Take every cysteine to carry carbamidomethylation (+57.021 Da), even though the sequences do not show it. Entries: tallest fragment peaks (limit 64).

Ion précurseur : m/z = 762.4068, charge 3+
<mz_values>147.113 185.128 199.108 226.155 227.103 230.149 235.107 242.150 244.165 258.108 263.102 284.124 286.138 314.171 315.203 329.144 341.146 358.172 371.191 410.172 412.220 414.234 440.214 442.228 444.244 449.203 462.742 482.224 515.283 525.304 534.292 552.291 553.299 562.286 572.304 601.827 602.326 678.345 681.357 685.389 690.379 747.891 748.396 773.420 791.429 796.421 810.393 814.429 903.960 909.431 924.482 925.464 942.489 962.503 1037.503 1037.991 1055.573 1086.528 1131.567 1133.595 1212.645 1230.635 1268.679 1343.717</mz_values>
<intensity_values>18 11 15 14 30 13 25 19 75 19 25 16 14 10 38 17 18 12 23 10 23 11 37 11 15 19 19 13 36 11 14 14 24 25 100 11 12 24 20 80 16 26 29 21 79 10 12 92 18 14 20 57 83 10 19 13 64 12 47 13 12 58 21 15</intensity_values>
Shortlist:
1) TKDGIYLPEGGVIQEIGAEAPK [0.99]
PTMs: none
Calculated mass: 2284.1951 Da
Precursor error: +1.5 ppm
Bonds covered: 15 of 21
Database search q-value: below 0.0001
Observed mass: 2284.199 Da
Residues the ladder does not order: T1-K2, D3-I5, P8-E9, G17-A18
Peaks accounted for: 147.113 (y(1)), 244.165 (y(2)), 315.203 (y(3)), 444.244 (y(4)), 572.304 (y(6)), 685.389 (y(7)), 814.429 (y(8)), 942.489 (y(9)), 1055.573 (y(10)), 1268.679 (y(13)), 747.891 (y(15)++), 230.149 (b(2)), 515.283 (b(5)), 678.345 (b(6)), 791.429 (b(7)), 1131.567 (b(11)), 1230.635 (b(12)), 1343.717 (b(13)), 226.155 (y(2)-H2O), 796.421 (y(8)-H2O), 924.482 (y(9)-H2O), 925.464 (y(9)-NH3), 462.742 (y(9)-H2O++), 962.503 (y(19)-NH3++), 773.420 (b(7)-H2O), 199.108 (PE-CO internal), 227.103 (PE internal), 242.150 (IQ internal), 258.108 (QE internal), 284.124 (PEG internal), 286.138 (DGI internal), 329.144 (GAEA internal), 341.146 (PEGG internal), 371.191 (IQE internal), 414.234 (KDGI internal), 440.214 (PEGGV internal), 449.203 (DGIY internal), 553.299 (PEGGVI internal), 748.396 (y(15)++ isotope)

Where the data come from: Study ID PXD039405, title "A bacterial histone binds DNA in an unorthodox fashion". The sample: organism: Bdellovibrio bacteriovorus; material: cells; extract: whole cell extract; method: Q Exactive, HCD, 120 min gradient. Digestion was done with trypsin. Dissociation method: HCD.